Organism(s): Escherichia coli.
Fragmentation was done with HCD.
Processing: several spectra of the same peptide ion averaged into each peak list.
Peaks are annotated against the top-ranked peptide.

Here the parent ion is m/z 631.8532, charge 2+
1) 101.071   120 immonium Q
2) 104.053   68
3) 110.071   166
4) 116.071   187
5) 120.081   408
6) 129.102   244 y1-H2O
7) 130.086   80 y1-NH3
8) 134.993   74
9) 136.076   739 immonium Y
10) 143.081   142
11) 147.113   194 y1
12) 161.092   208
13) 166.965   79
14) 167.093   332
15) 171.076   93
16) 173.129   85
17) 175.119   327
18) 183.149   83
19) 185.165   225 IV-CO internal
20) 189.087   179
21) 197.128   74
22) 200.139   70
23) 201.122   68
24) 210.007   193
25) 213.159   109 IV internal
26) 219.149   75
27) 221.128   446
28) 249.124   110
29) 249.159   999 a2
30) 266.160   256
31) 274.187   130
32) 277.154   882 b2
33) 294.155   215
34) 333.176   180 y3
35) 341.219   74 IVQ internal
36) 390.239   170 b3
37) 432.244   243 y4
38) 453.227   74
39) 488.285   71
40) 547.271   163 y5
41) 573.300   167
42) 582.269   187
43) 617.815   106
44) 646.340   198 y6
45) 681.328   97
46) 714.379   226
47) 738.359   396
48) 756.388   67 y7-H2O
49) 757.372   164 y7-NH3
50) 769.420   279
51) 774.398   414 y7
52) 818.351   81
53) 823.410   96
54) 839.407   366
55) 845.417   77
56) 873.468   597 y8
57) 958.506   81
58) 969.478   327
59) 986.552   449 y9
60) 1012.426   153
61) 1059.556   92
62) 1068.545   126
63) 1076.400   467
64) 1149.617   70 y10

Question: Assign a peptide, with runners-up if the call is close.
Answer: LYIVQVDVGEK 99%

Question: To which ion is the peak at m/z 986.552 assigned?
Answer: At m/z 986.552 the ion is y9, which denotes the last 9 residues (IVQVDVGEK), charge 1+.

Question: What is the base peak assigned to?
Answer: m/z 249.159: a2, the first 2 residues (LY), charge 1+, minus CO.